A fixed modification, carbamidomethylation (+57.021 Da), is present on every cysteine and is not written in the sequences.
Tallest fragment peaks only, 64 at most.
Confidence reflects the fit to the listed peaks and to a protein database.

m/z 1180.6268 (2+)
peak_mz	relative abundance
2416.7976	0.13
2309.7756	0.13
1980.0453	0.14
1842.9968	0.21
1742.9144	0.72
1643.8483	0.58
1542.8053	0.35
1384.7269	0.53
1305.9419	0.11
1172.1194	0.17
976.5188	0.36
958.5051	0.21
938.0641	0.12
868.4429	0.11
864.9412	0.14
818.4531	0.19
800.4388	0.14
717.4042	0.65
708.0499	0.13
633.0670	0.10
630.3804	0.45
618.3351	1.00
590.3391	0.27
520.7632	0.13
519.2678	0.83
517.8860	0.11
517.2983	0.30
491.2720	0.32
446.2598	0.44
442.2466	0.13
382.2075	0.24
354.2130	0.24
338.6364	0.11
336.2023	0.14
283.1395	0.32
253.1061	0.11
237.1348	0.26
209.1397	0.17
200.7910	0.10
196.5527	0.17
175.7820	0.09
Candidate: PANVHVVTGTPEETANILAGLEK
Confidence: strong, 90%
Modified residues: none
Monoisotopic mass: 2359.2383 Da
Precursor error: +0.3 ppm
Explained intensity: 80%
Bond coverage: 10 of 22
From protein: phosphoenolpyruvate carboxykinase (GTP) (LOC115570473, A0A671VR66)
Location: 51-73
Neutral mass: 2359.239 Da
Fragment annotation: 618.3351 -> b6; 519.2678 -> b5; 1742.9144 -> y17; 717.4042 -> b7; 1643.8483 -> y16; 1384.7269 -> y13; 630.3804 -> y6; 446.2598 -> y4; 976.5188 -> b10; 1542.8053 -> y15; 491.2720 -> a5; 283.1395 -> b3; 517.2983 -> y5; 590.3391 -> a6; 237.1348 -> internal-VH; 354.2130 -> a4; 382.2075 -> b4; 958.5051 -> b10-H2O; 818.4531 -> b8; 209.1397 -> internal-VH-CO; 1172.1194 -> parent-NH3++; 800.4388 -> b8-H2O; 336.2023 -> internal-VHV

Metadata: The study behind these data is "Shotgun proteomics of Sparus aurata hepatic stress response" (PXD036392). Biological source: Sparus aurata. Conditions of this sample: material: liver; trial: net handling; time: 45 days. Proteins were subjected to digestion with trypsin. The mass spectrometer used for acquisition was Q Exactive.